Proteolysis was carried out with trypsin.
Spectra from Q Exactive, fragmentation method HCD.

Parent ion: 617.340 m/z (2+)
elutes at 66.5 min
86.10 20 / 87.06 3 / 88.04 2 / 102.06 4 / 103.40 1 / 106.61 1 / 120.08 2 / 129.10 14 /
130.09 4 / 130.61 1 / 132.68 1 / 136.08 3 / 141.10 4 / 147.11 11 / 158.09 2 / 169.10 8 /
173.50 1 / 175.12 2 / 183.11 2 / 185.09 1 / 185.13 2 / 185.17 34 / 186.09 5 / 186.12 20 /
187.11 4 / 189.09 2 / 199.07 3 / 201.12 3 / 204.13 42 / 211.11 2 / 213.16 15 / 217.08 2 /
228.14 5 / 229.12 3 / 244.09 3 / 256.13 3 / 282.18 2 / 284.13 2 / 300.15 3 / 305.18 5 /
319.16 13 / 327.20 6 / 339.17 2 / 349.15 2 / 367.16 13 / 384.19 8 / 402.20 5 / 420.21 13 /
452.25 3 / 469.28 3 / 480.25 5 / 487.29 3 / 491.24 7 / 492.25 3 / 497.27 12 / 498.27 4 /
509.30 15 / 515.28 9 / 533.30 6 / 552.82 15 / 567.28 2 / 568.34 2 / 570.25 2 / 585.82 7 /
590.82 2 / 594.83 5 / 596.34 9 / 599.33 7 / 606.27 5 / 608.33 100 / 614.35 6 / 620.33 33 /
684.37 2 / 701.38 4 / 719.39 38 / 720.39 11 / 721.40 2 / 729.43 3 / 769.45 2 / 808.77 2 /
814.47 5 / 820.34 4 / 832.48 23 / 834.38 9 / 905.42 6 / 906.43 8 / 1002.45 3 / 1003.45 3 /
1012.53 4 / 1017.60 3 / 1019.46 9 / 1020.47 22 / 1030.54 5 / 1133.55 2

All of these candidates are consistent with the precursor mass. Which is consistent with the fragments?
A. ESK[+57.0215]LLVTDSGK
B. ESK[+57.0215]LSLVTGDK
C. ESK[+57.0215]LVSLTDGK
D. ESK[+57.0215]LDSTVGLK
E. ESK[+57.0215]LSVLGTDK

C
The counts of b and y ions that match are 11 for A, 12 for B, 18 for C, 9 for D and 13 for E.

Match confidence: 0.90
Peaks accounted for:
608.33: precursor-H2O++
204.13: y2
719.39: y7
185.17: int LV-CO
620.33: y6
832.48: y8
86.10: imm L/I
186.12: y2-H2O
552.82: y10++
509.30: y9++
213.16: int LV
129.10: y1-H2O
420.21: y4
319.16: y3
497.27: b4-H2O
147.11: y1
515.28: b4
596.34: b5-H2O
384.19: b3-H2O
533.30: y5
614.35: b5
1030.54: b9
402.20: b3
814.47: b7
130.09: y1-NH3
701.38: b6
187.11: y2-NH3
102.06: a1
1012.53: b9-H2O
487.29: a4
1017.60: y9
201.12: int SL
199.07: b2-H2O
88.04: imm D
189.09: a2
217.08: b2
183.11: int SL-H2O